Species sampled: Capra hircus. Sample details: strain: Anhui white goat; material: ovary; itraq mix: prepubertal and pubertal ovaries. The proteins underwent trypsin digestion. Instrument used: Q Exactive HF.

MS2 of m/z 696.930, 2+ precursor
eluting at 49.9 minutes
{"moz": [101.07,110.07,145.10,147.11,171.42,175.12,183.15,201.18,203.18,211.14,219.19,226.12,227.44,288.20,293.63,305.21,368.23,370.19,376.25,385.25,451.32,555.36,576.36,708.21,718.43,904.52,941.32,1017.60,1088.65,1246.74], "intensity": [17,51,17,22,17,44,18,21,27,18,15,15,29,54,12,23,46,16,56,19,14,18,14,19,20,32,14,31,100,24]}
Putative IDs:
- (+304.21)-ALSVYGLPIR (confidence 99%)
Mods: an iTRAQ 8-plex tag on the N-terminus | Elemental formula: C58[13C]7H109N16[15N]O16 | Calculated mass: 1391.8443 Da | Intensity explained: 45% | From protein: Bifunctional lysine-specific demethylase and histidyl-hydroxylase (RIOX1, A0A8C2R095) | Position in protein: 538-547 | Measured neutral mass: 1391.845 Da | Order not shown by the fragments: G6-L7
Marked peaks: [(175.12, "y1"), (183.15, "internal LP-CO"), (211.14, "internal LP"), (288.20, "y2"), (368.23, "y3-NH3"), (376.25, "b1"), (385.25, "y3"), (555.36, "y5"), (576.36, "b3"), (718.43, "y6"), (904.52, "y8"), (1017.60, "y9")]